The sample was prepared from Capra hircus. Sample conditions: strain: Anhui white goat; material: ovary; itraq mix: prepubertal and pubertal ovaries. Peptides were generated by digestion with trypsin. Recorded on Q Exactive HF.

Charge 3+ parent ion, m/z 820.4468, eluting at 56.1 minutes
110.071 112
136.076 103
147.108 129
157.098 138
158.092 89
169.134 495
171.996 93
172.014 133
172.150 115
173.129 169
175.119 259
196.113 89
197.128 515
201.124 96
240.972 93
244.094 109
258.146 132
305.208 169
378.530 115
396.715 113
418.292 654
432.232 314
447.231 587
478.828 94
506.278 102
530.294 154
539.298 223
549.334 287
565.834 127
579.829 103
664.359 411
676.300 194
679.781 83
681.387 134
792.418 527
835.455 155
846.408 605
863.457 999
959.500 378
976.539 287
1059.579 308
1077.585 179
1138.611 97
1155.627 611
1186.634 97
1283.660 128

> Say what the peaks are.
175.119  y1
447.231  y5
676.300  y7
846.408  y9
959.500  y10
1155.627  y12
1283.660  y14
418.292  b1
549.334  b2
664.359  b3
792.418  b4
863.457  b5
976.539  b6
1077.585  b7
158.092  y1-NH3
1059.579  b7-H2O
835.455  a5
157.098  internal-VG
169.134  internal-PV-CO
173.129  internal-TV-CO
197.128  internal-PV
201.124  internal-TV
258.146  internal-TVG

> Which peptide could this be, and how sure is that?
{"(itraq8)-IMDQALTVGAPVIGLNDSGGAR": "99%"}